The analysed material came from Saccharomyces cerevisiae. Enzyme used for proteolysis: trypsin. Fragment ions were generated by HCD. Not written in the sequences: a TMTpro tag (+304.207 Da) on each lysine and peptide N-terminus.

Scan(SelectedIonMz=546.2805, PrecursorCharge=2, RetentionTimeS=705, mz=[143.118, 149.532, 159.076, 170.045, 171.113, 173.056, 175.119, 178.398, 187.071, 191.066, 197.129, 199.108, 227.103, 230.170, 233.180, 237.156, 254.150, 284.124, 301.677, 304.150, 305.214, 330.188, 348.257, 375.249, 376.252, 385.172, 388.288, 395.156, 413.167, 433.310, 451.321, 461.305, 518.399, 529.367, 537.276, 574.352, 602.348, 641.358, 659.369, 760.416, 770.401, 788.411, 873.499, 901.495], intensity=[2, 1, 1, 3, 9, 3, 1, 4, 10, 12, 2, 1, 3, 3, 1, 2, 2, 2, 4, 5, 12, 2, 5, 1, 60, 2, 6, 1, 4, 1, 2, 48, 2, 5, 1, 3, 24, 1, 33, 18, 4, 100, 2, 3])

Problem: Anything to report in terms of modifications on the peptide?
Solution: No, nothing to report.

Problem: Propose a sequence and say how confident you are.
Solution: APEGELGD
Match probability: 0.98

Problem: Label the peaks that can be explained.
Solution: y2 (191.07); y3 (304.15); b1 (376.25); b3 (602.35); b4 (659.37); b5 (788.41); b6 (901.50); y2-H2O (173.06); b4-H2O (641.36); b5-H2O (770.40); a1 (348.26); a3 (574.35); a5 (760.42); a6 (873.50); prec-H2O(2+) (537.28); int(LG-CO) (143.12); int(EG-CO) (159.08); int(LG) (171.11); int(EG) (187.07); int(PE-CO) (199.11); int(PE) (227.10); int(PEG) (284.12); int(PEGE) (413.17); intact tag (305.21)

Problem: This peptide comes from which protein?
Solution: Eukaryotic translation initiation factor 5A-1 (HYP2, P23301), residues 115 to 122; number of other genes with the same peptide: 1.

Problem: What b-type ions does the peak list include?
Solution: b1, b3, b4, b5 and b6.